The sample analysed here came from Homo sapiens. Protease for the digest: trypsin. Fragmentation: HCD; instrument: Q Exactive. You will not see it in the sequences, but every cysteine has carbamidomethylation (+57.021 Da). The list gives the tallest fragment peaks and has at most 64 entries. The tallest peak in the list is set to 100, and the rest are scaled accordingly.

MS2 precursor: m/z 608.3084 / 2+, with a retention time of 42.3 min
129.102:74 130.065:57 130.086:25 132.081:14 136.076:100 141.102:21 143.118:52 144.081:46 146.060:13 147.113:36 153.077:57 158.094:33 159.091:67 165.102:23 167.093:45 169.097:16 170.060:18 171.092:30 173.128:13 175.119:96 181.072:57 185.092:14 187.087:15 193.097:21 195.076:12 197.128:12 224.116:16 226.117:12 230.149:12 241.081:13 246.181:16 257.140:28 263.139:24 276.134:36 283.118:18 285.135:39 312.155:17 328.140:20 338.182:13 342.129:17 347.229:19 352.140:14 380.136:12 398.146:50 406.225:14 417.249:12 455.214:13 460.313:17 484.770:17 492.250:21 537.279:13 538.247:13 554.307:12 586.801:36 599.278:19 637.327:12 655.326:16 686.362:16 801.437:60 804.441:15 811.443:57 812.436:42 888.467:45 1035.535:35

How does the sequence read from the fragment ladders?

A precursor at m/z 608.3084 with charge 2+ means a neutral mass of 1214.602 Da.

y series, C-terminal end first, starting from the mass of water plus a proton (19.018):
y1 147.113: +128.095 = K
y2 246.181: +99.068 = V
y3 347.229: +101.048 = T
y4 460.313: +113.084 = L/I
y? 801.437: +341.124 = a stretch of undetermined residues
y? 888.467: +87.030 = S
y? 1035.535: +147.068 = F
End of the y ladder to MH+: 180.07 = H with the terminal +43.01

In the b series, reading runs from the N-terminus and begins at a proton (1.007):
b1 181.072: +180.065 = H with the terminal +43.01
b2 328.140: +147.068 = F

Combined: (carb)-HFS[341.124 Da]LTVK. These steps give only the mass of each gap. L = Leu or Ile.

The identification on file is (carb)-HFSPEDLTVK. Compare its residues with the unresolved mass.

PED accounts for the 341.124 gap (calc. 341.122).
Peptide mass: 1214.593 Da (calculated).

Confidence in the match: probable
Annotated peaks: 129.102 is y1-H2O+; 130.086 is y1-NH3+; 147.113 is y1+; 153.077 is a1+; 181.072 is b1+; 246.181 is y2+; 328.140 is b2+; 342.129 is int(PED); 347.229 is y3+; 455.214 is int(PEDL); 460.313 is y4+; 655.326 is int(PEDLTV); 801.437 is y7+; 888.467 is y8+; 1035.535 is y9+